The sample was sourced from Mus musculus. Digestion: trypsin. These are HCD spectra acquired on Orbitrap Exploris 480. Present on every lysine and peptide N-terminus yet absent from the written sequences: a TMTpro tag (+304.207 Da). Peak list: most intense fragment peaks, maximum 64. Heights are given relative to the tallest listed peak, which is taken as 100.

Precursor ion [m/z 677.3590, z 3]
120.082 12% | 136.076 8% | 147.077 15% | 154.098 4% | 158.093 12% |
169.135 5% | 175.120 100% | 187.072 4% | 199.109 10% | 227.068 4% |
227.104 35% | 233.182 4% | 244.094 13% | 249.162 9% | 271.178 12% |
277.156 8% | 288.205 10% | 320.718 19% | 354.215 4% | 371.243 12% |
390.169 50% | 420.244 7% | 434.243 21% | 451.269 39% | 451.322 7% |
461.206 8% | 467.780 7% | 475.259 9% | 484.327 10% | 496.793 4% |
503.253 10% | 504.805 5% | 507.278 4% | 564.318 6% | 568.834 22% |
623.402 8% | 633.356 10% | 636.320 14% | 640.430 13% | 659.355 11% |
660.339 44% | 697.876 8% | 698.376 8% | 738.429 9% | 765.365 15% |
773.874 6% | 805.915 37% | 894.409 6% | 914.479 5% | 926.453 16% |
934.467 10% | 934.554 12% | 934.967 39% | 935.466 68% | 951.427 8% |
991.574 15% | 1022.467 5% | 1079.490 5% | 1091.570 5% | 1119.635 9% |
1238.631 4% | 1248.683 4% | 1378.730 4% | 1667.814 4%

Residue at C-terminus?
Arginine (R).

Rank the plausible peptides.
DSEEEGAGPVDRLPVR - 99%

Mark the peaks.
175.120 is y1, 805.915 is y15++, 568.834 is y11++, 320.718 is y5++, 765.365 is b4, 991.574 is y9-NH3, 636.320 is b3, 640.430 is y5, 371.243 is y3, 934.554 is y8-NH3, 158.093 is y1-NH3, 484.327 is y4, 633.356 is y12++, 738.429 is y6-NH3, 1119.635 is y11-NH3, 623.402 is y5-NH3, 951.427 is b6, 698.376 is y13++ isotope, 697.876 is y13++, 467.780 is y8-NH3++, 420.244 is b1, 894.409 is b5, 773.874 is b12++, 504.805 is y9++, 1022.467 is b7, 1079.490 is b8, 507.278 is b2, 354.215 is y3-NH3, 1248.683 is y12-NH3, 187.072 is EG internal

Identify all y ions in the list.
y1, y3, y4, y5, y9, y11, y12, y13 and y15.

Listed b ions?
b1, b2, b3, b4, b5, b6, b7, b8 and b12.

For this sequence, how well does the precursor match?
A theoretical m/z of 677.3540 puts the error at +7.4 ppm.

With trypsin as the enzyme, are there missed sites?
missed=1; after R12.